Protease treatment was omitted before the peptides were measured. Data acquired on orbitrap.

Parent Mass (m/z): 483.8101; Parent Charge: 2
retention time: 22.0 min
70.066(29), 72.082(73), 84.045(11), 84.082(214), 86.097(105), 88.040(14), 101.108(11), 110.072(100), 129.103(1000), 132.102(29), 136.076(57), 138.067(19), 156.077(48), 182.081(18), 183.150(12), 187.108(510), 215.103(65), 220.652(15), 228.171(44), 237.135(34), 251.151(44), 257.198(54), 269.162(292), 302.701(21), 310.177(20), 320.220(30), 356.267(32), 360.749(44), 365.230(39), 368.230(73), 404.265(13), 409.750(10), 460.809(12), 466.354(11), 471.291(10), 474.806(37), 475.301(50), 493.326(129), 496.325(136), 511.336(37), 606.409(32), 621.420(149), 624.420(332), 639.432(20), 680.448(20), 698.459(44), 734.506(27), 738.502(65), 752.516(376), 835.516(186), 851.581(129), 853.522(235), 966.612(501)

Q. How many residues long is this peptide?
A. Its length is 8 residues.

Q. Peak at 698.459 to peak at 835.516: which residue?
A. Peak-to-peak difference 137.057; matches histidine (H), residue mass 137.059.

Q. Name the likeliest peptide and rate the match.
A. DVKKKVHL
Reliability: high, 99%

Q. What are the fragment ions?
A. y1+ at 132.10, y2+ at 269.16, y3+ at 368.23, y4+ at 496.33, y5+ at 624.42, y6+ at 752.52, y7+ at 851.58, b2+ at 215.10, b4+ at 471.29, b6+ at 698.46, b7+ at 835.52, y2-H2O+ at 251.15, b6-H2O+ at 680.45, b7-NH3++ at 409.75, a1+ at 88.04, a2+ at 187.11, p-H2O++ at 474.81, p-NH3++ at 475.30, p+ at 966.61, internal-VK at 228.17, internal-VH at 237.14, internal-KK at 257.20, internal-VKK at 356.27, internal-KVH at 365.23, internal-KKVH at 493.33, imm V at 72.08, imm K-NH3 at 84.08, imm L/I at 86.10, imm K at 101.11, imm H at 110.07

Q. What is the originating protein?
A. DNA primase small subunit (PRIM1, P49642), residues 197 to 204.